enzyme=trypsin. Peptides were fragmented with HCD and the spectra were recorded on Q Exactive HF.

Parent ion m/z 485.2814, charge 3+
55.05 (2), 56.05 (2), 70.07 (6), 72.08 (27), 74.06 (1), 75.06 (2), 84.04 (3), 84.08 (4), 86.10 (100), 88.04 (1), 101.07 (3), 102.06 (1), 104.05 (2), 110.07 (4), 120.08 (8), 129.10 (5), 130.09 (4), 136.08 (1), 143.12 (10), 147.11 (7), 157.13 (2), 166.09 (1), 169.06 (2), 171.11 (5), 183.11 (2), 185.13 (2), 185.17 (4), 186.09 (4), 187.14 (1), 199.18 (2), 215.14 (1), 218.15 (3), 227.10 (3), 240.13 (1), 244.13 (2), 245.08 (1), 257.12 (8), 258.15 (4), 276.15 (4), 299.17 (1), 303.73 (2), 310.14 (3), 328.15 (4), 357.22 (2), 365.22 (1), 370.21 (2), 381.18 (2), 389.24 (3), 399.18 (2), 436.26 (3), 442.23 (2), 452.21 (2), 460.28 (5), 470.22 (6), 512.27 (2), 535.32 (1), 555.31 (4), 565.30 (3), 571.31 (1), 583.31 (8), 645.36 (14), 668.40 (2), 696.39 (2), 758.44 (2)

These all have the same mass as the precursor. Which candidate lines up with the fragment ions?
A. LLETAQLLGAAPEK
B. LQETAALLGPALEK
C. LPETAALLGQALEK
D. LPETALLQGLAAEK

It is C, LPETAALLGQALEK. In terms of matched b and y ions, the counts are 4 for A, 5 for B, 10 for C and 4 for D.

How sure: 99%
Peak labels: immonium L/I (86.10), y6 (645.36), int LG-CO (143.12), b6 (583.31), int GQA (257.12), y1 (147.11), int PETAA (470.22), immonium P (70.07), y1-H2O (129.10), y4 (460.28), int LG (171.11), int PET (328.15), int GQ (186.09), immonium K-NH3 (84.08), y2 (276.15), y2-H2O (258.15), a6 (555.31), y1-NH3 (130.09), int PE (227.10), y3 (389.24), immonium E-H2O (84.04), int PET-H2O (310.14), immonium Q (101.07), b6-H2O (565.30), int AL (185.13), int TAA (244.13), int PETA (399.18), y7 (758.44), int LGQA (370.21), b7 (696.39), a7 (668.40), int QALE (442.23), b5 (512.27), int AL-CO (157.13), int TAAL (357.22), immonium E (102.06), y5-NH3 (571.31), int LGQ (299.17), y1(2+) (74.06)